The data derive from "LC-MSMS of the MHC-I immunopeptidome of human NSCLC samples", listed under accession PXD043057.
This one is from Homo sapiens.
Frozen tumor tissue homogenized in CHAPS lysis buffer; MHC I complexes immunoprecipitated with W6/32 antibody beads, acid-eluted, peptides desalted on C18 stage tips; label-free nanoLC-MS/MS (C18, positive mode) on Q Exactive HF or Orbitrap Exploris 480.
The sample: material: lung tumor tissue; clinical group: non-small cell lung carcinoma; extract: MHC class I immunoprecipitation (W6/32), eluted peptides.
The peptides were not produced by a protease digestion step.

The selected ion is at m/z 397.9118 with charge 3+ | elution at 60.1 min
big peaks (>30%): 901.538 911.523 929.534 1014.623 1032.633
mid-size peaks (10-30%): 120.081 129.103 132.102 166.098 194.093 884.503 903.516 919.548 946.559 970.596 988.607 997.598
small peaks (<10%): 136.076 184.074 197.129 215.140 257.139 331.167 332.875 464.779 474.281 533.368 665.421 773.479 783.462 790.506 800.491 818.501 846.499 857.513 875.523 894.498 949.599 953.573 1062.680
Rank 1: ELKRRYTII (confidence 99%)
Modifications: none
Chemical formula: C54H94N16O14
Calculated monoisotopic mass: 1190.7135 Da
Precursor mass error: +0.0 ppm
Backbone bonds with an ion: 5 of 8
Neutral mass: 1190.714 Da
Annotated peaks: 132.10 is y1; 136.08 is imm Y; 215.14 is a2; 474.28 is b7(2+); 665.42 is b5-H2O; 818.50 is a6; 846.50 is b6; 929.53 is b7-H2O; 949.60 is y7; 1062.68 is y8